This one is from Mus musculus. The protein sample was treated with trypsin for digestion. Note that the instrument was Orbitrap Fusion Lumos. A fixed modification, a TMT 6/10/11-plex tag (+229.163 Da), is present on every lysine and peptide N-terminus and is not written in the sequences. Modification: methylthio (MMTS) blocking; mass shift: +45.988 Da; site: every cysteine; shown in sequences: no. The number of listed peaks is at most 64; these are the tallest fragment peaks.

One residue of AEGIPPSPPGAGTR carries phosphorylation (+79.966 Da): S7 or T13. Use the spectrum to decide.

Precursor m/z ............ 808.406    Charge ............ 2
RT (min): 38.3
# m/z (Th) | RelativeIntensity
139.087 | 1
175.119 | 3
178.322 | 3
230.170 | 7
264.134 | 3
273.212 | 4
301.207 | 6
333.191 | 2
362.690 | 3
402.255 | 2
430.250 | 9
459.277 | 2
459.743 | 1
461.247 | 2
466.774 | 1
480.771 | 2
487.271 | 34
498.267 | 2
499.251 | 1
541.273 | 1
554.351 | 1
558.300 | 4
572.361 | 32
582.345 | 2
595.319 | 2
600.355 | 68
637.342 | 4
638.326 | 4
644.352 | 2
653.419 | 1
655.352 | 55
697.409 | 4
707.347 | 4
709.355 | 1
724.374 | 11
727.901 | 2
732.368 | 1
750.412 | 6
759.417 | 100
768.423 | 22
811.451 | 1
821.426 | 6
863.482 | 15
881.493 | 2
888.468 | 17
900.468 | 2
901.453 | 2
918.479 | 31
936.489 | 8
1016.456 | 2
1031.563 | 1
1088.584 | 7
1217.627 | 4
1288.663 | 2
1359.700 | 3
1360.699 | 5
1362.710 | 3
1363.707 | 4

site: S7 | peptide: AEGIPPS(ph)PPGAGTR. The assignment to S7 agrees with y5 at 461.247, y6 at 558.300 and y7 at 655.352, while the assignment to T13 does not.

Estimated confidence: high
Peak identities:
y1	175.119
intact tag	230.170
a1	273.212
b1	301.207
y3	333.191
y8-H3PO4 2+	362.690
a2	402.255
b2	430.250
a3	459.277
y10-H3PO4 2+	459.743
y5	461.247
b3	487.271
y6-NH3	541.273
y6	558.300
a4	572.361
b4-H2O	582.345
b4	600.355
y7-H2O	637.342
y7-NH3	638.326
y7	655.352
b5	697.409
y8-H3PO4	724.374
prec-H3PO4 2+	759.417
y9-H3PO4	821.426
b7-H3PO4	863.482
y10-H3PO4	918.479
y10	1016.456
y11-H3PO4	1031.563
y12-H3PO4	1088.584
y13-H3PO4	1217.627